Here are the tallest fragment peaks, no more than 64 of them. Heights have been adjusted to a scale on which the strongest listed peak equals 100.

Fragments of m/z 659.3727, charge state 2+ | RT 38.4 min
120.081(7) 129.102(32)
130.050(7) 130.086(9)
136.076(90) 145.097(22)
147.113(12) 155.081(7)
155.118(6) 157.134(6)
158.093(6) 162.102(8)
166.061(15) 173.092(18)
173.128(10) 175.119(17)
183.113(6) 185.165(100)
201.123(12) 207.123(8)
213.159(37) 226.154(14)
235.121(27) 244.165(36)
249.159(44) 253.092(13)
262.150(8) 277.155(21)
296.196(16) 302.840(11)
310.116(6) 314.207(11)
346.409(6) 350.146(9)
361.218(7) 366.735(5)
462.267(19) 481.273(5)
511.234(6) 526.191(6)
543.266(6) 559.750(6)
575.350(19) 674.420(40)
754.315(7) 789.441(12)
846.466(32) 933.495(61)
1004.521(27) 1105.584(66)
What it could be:
  LVTASGDVITVSR - very high
Formula: C56H100N16O20; Theoretical neutral mass: 1316.7300 Da; Precursor error: +0.7 ppm; Explained intensity: 54%; Cleavages seen: 11 of 12; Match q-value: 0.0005; Protein match: FAD-linked oxidoreductase fmqD (fmqD, Q4WLW6); Observed mass: 1316.731 Da; Stretches of unproven order: L1-V2
Explained peaks: y1+ +R = 175.119 | y2+ +S = 262.150 | y3+ +V = 361.218 | y4+ +T = 462.267 | y5+ +I = 575.350 | y6+ +V = 674.420 | y7+ +D = 789.441 | y8+ +G = 846.466 | y9+ +S = 933.495 | y11+ +TA = 1105.584 | b2+ +LV = 213.159 | b3+ +T = 314.207 | y1-NH3+ = 158.093 | b3-H2O+ = 296.196 | a2+ = 185.165 | internal TA-CO = 145.097 | internal TA-H2O = 155.081 | internal TA = 173.092 | internal VT-CO = 173.128 | internal VT-H2O = 183.113 | internal VT = 201.123

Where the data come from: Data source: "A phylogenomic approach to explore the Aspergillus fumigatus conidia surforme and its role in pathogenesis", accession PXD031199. The sample: material: conidial surface peptides (trypsin shaving); medium: potato dextrose agar. Digestion was done with trypsin. These spectra were measured on Q Exactive HF.